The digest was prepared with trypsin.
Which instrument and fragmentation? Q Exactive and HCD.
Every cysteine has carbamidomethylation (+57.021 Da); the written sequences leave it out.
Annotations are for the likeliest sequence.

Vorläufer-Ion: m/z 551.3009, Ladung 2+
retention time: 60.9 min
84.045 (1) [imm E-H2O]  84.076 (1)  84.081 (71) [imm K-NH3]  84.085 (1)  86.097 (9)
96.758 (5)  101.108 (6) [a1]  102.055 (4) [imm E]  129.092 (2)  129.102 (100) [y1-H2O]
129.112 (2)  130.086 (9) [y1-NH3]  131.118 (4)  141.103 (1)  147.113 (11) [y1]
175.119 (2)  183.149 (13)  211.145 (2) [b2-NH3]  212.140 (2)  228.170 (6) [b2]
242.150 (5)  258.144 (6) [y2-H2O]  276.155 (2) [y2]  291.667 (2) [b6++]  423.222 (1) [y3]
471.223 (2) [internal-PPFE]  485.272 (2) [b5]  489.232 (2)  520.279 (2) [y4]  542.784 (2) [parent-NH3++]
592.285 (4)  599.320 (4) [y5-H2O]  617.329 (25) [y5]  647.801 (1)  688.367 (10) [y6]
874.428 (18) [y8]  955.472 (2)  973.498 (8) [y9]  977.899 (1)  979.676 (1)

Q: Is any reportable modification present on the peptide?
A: The answer is no.

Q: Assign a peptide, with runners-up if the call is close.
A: KVGEAPPFEK
Est. probability: 99%
Also possible: -

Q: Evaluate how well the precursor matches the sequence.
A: Error +0.6 ppm vs. calculated m/z 551.3006.